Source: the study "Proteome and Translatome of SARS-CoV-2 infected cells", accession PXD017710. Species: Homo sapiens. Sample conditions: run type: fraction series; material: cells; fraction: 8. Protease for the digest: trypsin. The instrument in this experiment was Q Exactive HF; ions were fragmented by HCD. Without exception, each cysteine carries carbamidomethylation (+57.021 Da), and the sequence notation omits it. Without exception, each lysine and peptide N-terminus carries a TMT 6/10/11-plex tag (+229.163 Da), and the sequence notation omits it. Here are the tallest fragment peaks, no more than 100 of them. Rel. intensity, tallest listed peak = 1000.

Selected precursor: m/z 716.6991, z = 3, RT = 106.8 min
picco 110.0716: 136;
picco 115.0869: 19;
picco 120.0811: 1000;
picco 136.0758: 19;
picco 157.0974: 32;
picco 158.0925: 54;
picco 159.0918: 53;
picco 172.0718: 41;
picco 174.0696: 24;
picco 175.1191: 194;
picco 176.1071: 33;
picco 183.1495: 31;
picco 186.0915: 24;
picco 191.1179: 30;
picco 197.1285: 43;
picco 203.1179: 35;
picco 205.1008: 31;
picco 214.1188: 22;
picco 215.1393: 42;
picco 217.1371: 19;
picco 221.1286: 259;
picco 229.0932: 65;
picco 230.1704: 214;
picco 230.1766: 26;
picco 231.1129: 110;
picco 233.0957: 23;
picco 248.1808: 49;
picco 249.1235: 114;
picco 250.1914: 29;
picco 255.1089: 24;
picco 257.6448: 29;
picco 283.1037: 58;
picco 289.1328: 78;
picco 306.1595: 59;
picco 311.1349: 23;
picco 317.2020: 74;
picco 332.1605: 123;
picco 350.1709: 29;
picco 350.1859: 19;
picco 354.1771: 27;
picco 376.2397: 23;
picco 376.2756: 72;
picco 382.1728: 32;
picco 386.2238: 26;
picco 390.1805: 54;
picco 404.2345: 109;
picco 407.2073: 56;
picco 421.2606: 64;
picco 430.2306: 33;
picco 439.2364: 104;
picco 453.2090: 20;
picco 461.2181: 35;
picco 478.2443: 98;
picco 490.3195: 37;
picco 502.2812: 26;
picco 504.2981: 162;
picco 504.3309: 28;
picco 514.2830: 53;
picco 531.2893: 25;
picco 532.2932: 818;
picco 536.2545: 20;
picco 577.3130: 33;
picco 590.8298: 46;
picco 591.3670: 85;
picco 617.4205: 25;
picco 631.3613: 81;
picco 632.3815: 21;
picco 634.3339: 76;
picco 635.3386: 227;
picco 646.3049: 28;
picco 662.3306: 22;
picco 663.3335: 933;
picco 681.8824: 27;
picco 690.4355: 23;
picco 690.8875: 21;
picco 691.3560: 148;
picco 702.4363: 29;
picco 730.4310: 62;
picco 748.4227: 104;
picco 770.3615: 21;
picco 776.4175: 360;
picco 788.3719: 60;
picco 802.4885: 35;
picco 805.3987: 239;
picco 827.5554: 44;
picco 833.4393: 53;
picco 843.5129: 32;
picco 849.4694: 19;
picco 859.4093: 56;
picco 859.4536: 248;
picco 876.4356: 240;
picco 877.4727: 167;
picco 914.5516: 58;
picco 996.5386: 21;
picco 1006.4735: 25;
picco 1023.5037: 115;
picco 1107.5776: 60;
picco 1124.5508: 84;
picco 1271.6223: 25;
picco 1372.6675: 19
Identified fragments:
120.0811,immonium F
157.0974,GV internal
158.0925,y_1-NH3
172.0718,NG internal
175.1191,y_1
197.1285,IT-H2O internal
205.1008,TM-CO internal
214.1188,GGV internal
215.1393,IT internal
221.1286,TF-CO internal
229.0932,NGG internal
230.1704,whole tag
231.1129,y_4-NH3++
233.0957,TM internal
249.1235,TF internal
289.1328,y_2-NH3
306.1595,y_2
317.2020,b_1
332.1605,TFT-H2O internal
350.1709,TFT internal
376.2397,a_2
386.2238,b_2-H2O
390.1805,y_3-NH3
404.2345,b_2
407.2073,y_3
461.2181,y_4-NH3
478.2443,y_4
504.2981,a_3
514.2830,b_3-H2O
532.2932,b_3
577.3130,y_5
634.3339,y_6
635.3386,a_4
646.3049,b_4-NH3
663.3335,b_4
691.3560,y_7
748.4227,a_5
776.4175,b_5
788.3719,y_8-NH3
805.3987,y_8
849.4694,a_6
859.4093,y_9-NH3
859.4536,b_6-H2O
876.4356,y_9
877.4727,b_6
1006.4735,y_10-NH3
1023.5037,y_10
1107.5776,b_8-H2O
1124.5508,y_11
1271.6223,y_12
1372.6675,y_13
Call: SSQMITFTFANGGVATMR
Estimated confidence: 0.99
Modified residues: only the fixed ones; Chemical formula: C90[13C]4H151N24[15N]O28S2; Bond coverage: 17 of 17; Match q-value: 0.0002; Neutral mass: 2147.075 Da; Order taken from the database: none
Probably co-isolated: SLSNVIAHEISHSWTGNLVTNK (4+), giving y_1 376.2756, y_2 490.3195, y_3 591.3670, b_4 631.3613, y_4 690.4355, b_5 730.4310, b_6 843.5129, b_7 914.5516